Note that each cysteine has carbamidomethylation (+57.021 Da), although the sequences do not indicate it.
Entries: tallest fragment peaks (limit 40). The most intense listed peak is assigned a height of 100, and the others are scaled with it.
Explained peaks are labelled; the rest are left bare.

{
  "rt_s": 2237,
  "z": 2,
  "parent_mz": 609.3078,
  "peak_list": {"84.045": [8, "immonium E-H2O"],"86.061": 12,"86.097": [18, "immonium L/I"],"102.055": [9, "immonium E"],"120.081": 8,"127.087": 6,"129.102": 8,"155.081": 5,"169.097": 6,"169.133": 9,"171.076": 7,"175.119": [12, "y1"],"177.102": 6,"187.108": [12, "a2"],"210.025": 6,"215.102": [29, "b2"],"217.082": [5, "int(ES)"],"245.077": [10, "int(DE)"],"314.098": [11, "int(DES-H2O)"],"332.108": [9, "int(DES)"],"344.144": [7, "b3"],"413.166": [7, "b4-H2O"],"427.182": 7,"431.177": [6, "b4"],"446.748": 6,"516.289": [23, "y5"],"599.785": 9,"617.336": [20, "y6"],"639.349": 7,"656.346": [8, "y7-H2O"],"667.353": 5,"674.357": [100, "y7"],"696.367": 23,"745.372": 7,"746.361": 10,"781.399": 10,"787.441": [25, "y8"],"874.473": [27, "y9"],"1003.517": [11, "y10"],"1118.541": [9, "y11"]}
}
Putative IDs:
1. VDESLGTGGNLR (very strong, 99%)
Bond coverage: 8 of 11
Protein's organism: Homo sapiens
Precursor neutral mass: 1216.601 Da

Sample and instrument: Material from Homo sapiens was analysed. Sample conditions: material: lung tissue; clinical group: lung adenocarcinoma tumor; method: nanoLC-MS/MS, Q Exactive Plus, data-dependent, label-free. Which fragmentation method? HCD.